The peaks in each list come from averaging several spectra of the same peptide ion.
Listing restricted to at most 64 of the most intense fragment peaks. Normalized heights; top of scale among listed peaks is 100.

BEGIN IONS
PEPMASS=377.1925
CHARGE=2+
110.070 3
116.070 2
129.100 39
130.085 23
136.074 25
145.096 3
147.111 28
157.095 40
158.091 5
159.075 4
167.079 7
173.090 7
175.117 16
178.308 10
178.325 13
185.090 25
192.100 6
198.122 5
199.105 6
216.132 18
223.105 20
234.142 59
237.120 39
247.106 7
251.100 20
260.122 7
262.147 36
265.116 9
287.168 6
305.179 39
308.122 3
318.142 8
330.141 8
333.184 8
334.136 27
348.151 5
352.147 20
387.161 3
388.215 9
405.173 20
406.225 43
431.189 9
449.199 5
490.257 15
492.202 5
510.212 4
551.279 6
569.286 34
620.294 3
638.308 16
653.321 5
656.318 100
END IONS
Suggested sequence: PSYTASK
ID confidence: confident, 99%
Elemental formula: C33H52N8O12 | Calculated monoisotopic mass: 752.3705 Da | Cleavages seen: 6 of 6 | From protein: 2-dehydro-3-deoxy-D-gluconate 5-dehydrogenase (kduD, P37769) | Residues: 156-162 | Species: Escherichia coli | Order not shown by the fragments: none
Assigned peaks: y1 (147.111), y2 (234.142), y3 (305.179), y4 (406.225), y5 (569.286), y6 (656.318), b2 (185.090), b3 (348.151), b4 (449.199), y1-H2O (129.100), y1-NH3 (130.085), y2-H2O (216.132), y3-H2O (287.168), y4-H2O (388.215), y5-H2O (551.279), y6-H2O (638.308), b2-H2O (167.079), b3-H2O (330.141), b4-H2O (431.189), a2 (157.095), int. TA-CO (145.096), int. AS (159.075), int. TA (173.090), int. SY-CO (223.105), int. YT-CO (237.120), int. YT-H2O (247.106), int. SY (251.100), int. TAS (260.122), int. YT (265.116), int. SYT-H2O (334.136), int. SYT (352.147), immonium Y (136.074)

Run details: organism=Escherichia coli. Fragmentation by HCD.